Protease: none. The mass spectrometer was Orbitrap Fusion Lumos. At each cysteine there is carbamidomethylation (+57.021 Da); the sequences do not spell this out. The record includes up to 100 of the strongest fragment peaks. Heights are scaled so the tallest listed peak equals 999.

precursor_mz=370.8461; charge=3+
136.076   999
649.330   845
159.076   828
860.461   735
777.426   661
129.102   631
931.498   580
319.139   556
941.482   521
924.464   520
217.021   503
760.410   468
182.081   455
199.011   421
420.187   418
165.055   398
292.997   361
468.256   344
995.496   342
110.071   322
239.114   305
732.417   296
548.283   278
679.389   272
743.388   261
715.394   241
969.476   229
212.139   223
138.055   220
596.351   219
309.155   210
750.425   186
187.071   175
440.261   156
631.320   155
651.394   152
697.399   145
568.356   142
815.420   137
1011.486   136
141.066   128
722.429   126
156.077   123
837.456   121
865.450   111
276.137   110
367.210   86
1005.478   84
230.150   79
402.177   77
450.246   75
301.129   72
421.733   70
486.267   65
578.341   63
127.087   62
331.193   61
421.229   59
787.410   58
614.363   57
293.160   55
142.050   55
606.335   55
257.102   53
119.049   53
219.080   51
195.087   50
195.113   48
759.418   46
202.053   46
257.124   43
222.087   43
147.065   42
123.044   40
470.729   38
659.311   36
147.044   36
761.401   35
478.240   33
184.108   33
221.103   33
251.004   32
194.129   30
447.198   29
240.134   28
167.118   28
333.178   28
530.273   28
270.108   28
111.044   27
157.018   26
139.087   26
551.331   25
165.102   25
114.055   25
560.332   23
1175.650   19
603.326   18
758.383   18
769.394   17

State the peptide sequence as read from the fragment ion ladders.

The neutral mass calculated from the precursor m/z 370.8461 and charge 3+ is 1109.516 Da.

y fragments, read from the C-terminus, starting with one water and one proton (19.018):
y1 182.081: +163.063 = Y
y2 319.139: +137.058 = H
y3 420.187: +101.048 = T
y4 548.283: +128.096 = K
y5 649.330: +101.047 = T
y6 777.426: +128.096 = K
y7 924.464: +147.038 = M(+15.99)
y8 995.496: +71.032 = A
Subtracting the last y ion from MH+: 115.03 = D

The assignment is DAM[Oxidation]KTKTHY, and calculation gives its mass as 1109.518 Da.

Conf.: secure
Peak labels: 110.07 -> imm(H), 136.08 -> imm(Y), 159.08 -> a2, 182.08 -> y1, 187.07 -> b2, 270.11 -> b3-CH4SO, 301.13 -> y2-H2O, 319.14 -> y2, 367.21 -> KTH internal, 402.18 -> y3-H2O, 420.19 -> y3, 468.26 -> TKTH internal, 530.27 -> y4-H2O, 548.28 -> y4, 631.32 -> y5-H2O, 649.33 -> y5, 759.42 -> y6-H2O, 777.43 -> y6, 860.46 -> y7-CH4SO, 865.45 -> b8-CH4SO, 924.46 -> y7, 931.50 -> y8-CH4SO, 995.50 -> y8